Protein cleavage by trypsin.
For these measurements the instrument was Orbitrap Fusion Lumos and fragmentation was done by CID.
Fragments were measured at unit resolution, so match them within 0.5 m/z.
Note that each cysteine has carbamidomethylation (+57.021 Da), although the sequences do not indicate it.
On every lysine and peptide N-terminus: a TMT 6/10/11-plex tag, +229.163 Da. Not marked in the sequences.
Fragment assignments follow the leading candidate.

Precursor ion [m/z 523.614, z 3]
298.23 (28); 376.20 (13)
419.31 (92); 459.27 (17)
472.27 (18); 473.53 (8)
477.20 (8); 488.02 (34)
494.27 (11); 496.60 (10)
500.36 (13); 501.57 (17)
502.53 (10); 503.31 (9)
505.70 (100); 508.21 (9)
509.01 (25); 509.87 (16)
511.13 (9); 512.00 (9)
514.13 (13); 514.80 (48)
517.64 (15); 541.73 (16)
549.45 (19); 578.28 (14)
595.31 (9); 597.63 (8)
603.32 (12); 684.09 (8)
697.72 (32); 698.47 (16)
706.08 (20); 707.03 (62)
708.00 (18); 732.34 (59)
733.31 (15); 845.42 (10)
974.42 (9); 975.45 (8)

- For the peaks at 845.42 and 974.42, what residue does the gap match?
  The peaks are 129.00 apart, matching glutamate (E) with residue mass 129.04.

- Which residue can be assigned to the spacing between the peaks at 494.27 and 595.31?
  The match is threonine (T): gap 101.04, residue mass 101.05.

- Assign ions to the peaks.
  y3 at 494.27, y4 at 595.31, y4++ at 298.23, y6++ at 419.31, y8++ at 549.45, b2 at 472.27, b3 at 603.32, b4 at 732.34, b5 at 845.42, b6 at 974.42, b6++ at 488.02, b9++ at 697.72, y3-NH3 at 477.20, y4-NH3 at 578.28, parent-H2O+++ at 517.64, b4 isotope at 733.31

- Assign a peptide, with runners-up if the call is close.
  1. LEMEIETYRR (0.99)